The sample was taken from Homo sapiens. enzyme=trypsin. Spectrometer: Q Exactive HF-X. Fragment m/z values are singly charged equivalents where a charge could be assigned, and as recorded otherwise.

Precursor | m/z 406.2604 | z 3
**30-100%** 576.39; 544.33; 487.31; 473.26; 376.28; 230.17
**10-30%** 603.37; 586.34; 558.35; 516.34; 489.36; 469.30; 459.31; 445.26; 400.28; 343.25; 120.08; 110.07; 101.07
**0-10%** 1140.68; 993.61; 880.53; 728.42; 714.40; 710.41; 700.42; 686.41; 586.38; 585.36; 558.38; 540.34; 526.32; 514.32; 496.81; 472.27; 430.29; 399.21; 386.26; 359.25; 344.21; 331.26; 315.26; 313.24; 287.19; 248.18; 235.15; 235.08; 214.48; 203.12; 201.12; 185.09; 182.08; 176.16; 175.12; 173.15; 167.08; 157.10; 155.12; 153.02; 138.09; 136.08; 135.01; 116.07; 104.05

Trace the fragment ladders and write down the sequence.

Since the precursor at m/z 406.2604 has charge 3+, its neutral mass is 1215.759 Da.

y series, read from the C-terminus, beginning at water plus a proton (19.018):
y1 376.28: +357.26 = K(+229.16)
y2 489.36: +113.08 = L/I
y3 576.39: +87.03 = S
From the last y ion to the whole peptide (MH+): 640.38 = a gap (residues unknown)

b ions: N-terminus first, starting mass one proton (1.007):
b1 343.25: +342.24 = L/I with the terminal +229.16
b2 400.28: +57.03 = G
b3 487.31: +87.03 = S
b4 544.33: +57.02 = G
b6 728.42: +184.09 = possibly P + S (order not shown)
Difference between MH+ less water and the last b ion: 470.34 = possibly K(+229.16) + L/I (order not shown)

b 544.33 plus y 576.39 differs from the neutral mass plus two protons by 97.05 = P

The peptide matched here is [TMT6plex]-LGSGPSIK[TMT6plex]; its mass is calculated as 1215.759 Da. The steps do not tell L from I, so the letters chosen there are not shown by the ladders.

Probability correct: 0.99
Peak labels: y1 (376.28), y2 (489.36), y3 (576.39), b1 (343.25), b2 (400.28), b3 (487.31), b4 (544.33), b6 (728.42), y1-NH3 (359.25), y3-H2O (558.38), b3-H2O (469.30), b4-H2O (526.32), b6-H2O (710.41), a1 (315.26), a3 (459.31), a4 (516.34), a6 (700.42), PS-CO internal (157.10), PS-H2O internal (167.08), PS internal (185.09), SI internal (201.12), cleaved tag (230.17)